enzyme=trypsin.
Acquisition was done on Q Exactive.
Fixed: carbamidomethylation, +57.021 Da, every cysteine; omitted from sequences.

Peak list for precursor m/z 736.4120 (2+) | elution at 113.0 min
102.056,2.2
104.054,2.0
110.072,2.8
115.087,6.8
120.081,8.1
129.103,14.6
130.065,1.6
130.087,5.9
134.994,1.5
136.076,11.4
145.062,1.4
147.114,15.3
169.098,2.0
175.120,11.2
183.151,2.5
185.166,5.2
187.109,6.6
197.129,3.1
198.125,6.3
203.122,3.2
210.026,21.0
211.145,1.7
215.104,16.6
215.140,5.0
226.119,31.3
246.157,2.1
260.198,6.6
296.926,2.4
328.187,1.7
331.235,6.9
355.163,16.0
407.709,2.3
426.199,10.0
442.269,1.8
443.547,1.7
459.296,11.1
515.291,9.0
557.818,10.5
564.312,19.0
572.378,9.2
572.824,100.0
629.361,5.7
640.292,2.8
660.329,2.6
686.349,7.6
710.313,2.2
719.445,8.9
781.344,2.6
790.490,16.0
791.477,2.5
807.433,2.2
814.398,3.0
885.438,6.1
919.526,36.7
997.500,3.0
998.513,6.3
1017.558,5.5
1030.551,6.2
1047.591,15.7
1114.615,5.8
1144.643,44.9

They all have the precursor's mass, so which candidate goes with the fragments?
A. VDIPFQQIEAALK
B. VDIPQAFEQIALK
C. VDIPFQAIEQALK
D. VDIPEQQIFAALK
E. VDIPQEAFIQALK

E

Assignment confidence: near certain, 99%
Peak annotations:
102.056,immonium E
120.081,immonium F
129.103,y1-H2O
130.087,y1-NH3
147.114,y1
183.151,int. IP-CO
187.109,a2
198.125,int. PQ-CO
211.145,int. IP
215.104,b2
226.119,int. PQ
260.198,y2
328.187,b3
331.235,y3
355.163,int. PQE
426.199,int. PQEA
442.269,y4-NH3
459.296,y4
515.291,y9-H2O²⁺
564.312,y10-NH3²⁺
572.378,y5
572.824,y10²⁺
629.361,y11²⁺
686.349,int. PQEAFI
719.445,y6
790.490,y7
919.526,y8
1030.551,y9-NH3
1047.591,y9
1144.643,y10